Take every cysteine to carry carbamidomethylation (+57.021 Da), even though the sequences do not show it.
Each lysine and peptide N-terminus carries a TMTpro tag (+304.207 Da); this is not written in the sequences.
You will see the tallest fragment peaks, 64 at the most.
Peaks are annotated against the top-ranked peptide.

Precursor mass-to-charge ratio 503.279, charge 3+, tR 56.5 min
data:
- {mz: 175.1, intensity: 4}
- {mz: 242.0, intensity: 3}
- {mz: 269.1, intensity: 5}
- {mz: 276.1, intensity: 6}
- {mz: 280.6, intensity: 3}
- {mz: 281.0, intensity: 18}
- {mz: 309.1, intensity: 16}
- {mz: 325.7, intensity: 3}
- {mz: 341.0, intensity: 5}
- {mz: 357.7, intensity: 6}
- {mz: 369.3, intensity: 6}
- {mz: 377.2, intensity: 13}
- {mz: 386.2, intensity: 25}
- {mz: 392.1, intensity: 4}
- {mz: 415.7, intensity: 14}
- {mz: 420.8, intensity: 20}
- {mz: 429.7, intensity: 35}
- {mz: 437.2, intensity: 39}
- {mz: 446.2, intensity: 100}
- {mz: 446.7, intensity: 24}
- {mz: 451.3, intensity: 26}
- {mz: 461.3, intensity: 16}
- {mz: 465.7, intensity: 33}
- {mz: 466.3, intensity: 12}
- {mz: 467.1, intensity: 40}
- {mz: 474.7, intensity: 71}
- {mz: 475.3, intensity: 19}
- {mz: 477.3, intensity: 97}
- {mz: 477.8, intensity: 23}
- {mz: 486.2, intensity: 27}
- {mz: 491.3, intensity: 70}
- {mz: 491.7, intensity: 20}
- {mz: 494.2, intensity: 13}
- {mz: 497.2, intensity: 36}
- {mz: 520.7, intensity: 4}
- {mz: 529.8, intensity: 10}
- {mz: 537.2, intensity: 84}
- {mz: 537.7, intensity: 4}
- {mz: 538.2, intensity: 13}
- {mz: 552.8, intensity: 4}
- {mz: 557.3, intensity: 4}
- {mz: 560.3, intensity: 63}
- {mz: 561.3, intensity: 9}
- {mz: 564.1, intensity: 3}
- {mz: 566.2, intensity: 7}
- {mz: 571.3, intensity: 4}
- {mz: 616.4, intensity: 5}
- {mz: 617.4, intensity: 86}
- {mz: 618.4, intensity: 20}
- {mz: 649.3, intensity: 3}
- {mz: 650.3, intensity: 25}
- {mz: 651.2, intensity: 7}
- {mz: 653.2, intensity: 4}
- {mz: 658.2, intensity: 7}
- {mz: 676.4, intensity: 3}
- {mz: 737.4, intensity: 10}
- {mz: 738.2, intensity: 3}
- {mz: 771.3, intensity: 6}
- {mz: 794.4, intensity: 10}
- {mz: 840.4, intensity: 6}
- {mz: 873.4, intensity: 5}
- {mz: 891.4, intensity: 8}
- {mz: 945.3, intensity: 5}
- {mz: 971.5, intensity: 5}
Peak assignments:
175.1	y_1 +R
276.1	y_2 +T
377.2	y_3 +T
537.2	y_4 +C
269.1	y_4^2
650.3	y_5 +I
325.7	y_5^2
737.4	y_6 +S
369.3	y_6^2
794.4	y_7 +G
891.4	y_8 +P
446.2	y_8^2
474.7	y_9^2 +G
552.8	y_11^2 +GV
461.3	b_2 +VG
560.3	b_3 +V
617.4	b_4 +G
309.1	b_4^2
771.3	b_6 +PG
386.2	b_6^2
429.7	b_7^2 +S
971.5	b_8 +I
486.2	b_8^2
873.4	y_8-18
840.4	b_7-18
420.8	b_7-18^2
477.3	b_8-18^2
557.3	b_9-18^2
497.2	prec-18^3
561.3	b_3+i
618.4	b_4+i
651.2	y_5+i
738.2	y_6+i
Peptide call: VGVGPGSICTTR, confident, 99%
Modifications: only the fixed ones
Explained intensity: 65%
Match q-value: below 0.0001
Protein match: Inosine-5'-monophosphate dehydrogenase (guaB, A0A291QED6)
Residues: 304-315
Species: Streptomyces formicae
Neutral mass: 1506.815 Da

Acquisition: Derived from Streptomyces formicae. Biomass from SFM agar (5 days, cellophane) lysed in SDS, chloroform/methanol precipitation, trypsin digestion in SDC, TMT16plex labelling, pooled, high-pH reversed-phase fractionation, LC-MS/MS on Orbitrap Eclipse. Conditions of this sample: material: whole-cell biomass; medium: SFM agar; time: 5 days growth. Digest: trypsin. Fragmentation by CID; spectra measured on Orbitrap Eclipse. The fragment scans are low resolution (about ±0.5 m/z).